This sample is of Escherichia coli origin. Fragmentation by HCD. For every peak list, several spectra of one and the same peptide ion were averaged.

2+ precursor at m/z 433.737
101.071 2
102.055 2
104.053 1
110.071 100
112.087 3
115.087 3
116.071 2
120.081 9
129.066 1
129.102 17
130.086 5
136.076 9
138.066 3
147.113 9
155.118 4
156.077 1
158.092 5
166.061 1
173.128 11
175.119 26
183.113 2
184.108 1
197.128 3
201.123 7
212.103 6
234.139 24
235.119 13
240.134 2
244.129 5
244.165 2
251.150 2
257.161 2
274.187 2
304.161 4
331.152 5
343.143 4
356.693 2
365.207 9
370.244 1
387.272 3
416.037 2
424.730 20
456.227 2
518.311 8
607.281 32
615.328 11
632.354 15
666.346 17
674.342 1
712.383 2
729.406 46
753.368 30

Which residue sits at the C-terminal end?
Arginine, symbol R.

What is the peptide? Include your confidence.
HPNMLVR
ID confidence: confident, 99%
Runners-up: nothing close

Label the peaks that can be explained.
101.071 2 ?
102.055 2 ?
104.053 1 imm. M
110.071 100 imm. H
112.087 3 imm. R-NH3
115.087 3 ?
116.071 2 ?
120.081 9 ?
129.066 1 ?
129.102 17 ?
130.086 5 ?
136.076 9 ?
138.066 3 ?
147.113 9 ?
155.118 4 ?
156.077 1 ?
158.092 5 y1-NH3
166.061 1 ?
173.128 11 ?
175.119 26 y1
183.113 2 ?
184.108 1 PN-CO internal
197.128 3 ?
201.123 7 ?
212.103 6 PN internal
234.139 24 ?
235.119 13 b2
240.134 2 ?
244.129 5 ?
244.165 2 ?
251.150 2 ?
257.161 2 y2-NH3
274.187 2 y2
304.161 4 ?
331.152 5 b3-H2O
343.143 4 PNM internal
356.693 2 y6-NH3^2
365.207 9 y6^2
370.244 1 y3-NH3
387.272 3 y3
416.037 2 ?
424.730 20 parent-H2O^2
456.227 2 PNML internal
518.311 8 y4
607.281 32 ?
615.328 11 y5-NH3
632.354 15 y5
666.346 17 ?
674.342 1 b6-H2O
712.383 2 y6-NH3
729.406 46 y6
753.368 30 ?

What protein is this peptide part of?
Uncharacterized protein YqjK (yqjK, Q47710), residues 67 to 73.

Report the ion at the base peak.
m/z 110.071 is due to imm. H, that is, the immonium ion of histidine.

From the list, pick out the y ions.
y1, y2, y3, y4, y5 and y6.